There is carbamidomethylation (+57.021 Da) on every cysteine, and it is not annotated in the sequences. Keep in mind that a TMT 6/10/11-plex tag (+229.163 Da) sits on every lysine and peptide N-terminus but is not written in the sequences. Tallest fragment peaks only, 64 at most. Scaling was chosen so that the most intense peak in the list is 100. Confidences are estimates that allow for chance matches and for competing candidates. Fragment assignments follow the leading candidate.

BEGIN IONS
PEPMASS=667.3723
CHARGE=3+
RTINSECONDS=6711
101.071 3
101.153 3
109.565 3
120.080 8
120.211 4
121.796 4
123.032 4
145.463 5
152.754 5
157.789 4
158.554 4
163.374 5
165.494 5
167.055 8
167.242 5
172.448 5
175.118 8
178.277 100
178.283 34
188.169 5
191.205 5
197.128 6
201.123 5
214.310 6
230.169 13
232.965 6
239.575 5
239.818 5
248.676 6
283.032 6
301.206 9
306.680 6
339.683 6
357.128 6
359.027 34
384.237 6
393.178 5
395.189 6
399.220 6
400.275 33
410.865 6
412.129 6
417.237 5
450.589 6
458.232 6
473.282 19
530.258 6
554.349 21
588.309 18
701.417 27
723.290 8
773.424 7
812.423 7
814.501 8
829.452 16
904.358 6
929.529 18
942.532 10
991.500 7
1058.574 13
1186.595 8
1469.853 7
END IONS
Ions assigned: 175.118 = y1 +R; 473.282 = y4 +VQA; 588.309 = y5 +D; 829.452 = y7 +QL; 942.532 = y8 +I; 1186.595 = y10 +DE; 301.206 = b1 +A; 400.275 = b2 +V; 554.349 = b4 +PG; 701.417 = b5 +F; 814.501 = b6 +L; 929.529 = b7 +D; 1058.574 = b8 +E; 812.423 = y7-NH3; 530.258 = int(PGFLD); 101.071 = immonium Q; 120.080 = immonium F; 230.169 = cleaved tag
Sequence: AVPGFLDEIQLDVQAR [confident, 99%]
Precursor mass error: +0.5 ppm; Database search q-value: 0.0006; Observed mass: 1999.095 Da; Specificity: one end was not made by the enzyme; Order taken from the database: P3-G4, Q10-L11, V13-A15

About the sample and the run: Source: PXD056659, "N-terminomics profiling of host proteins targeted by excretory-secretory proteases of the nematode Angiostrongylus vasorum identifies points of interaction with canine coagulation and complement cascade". Organisms in this study: Canis lupus familiaris and Angiostrongylus vasorum. Sample conditions: material: serum; health: healthy; tmt channels: Angiostrongylus vasorum ESP-treated and PBS control, 5 dogs each; extract: post-polymer N-terminal peptides (TAILS). The proteins were cleaved with trypsin. Fragmentation by HCD; spectra measured on Orbitrap Fusion Lumos.